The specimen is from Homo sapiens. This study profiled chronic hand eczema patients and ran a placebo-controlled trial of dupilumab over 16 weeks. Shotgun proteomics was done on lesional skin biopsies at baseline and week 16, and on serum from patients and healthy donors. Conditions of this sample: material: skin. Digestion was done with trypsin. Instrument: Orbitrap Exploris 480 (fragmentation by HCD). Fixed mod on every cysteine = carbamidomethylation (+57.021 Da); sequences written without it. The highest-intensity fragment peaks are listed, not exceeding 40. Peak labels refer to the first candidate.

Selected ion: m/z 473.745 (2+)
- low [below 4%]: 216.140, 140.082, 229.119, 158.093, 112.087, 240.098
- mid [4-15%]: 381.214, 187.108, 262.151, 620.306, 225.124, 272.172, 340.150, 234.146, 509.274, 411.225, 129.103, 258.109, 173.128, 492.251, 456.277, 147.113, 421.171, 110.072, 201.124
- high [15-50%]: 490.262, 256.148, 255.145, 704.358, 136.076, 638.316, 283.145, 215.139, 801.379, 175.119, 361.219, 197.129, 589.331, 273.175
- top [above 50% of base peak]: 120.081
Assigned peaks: 112.087 = immonium R-NH3, 158.093 = y1-NH3+, 175.119 = y1+, 215.139 = a2+, 225.124 = b2-H2O+, 262.151 = y2+, 340.150 = b3-H2O+, 361.219 = y3+, 490.262 = y4+, 589.331 = y5+, 704.358 = y6+
First choice: ELDVEVSR
Estimated probability: 0.99
Modified residues: none; Elemental formula: C39H67N11O16; Intensity explained: 31%; Cleavages seen: 6 of 7; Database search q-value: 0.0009; From protein: Periplakin (PPL, O60437); Organism: Homo sapiens; Precursor neutral mass: 945.475 Da; Order not shown by the fragments: E1-L2
Likely also present: FYEQFSK/2 at m/z 474.73, with 147.113 = y1+, 234.146 = y2+, 381.214 = y3+, 509.274 = y4+, 638.316 = y5+, 801.379 = y6+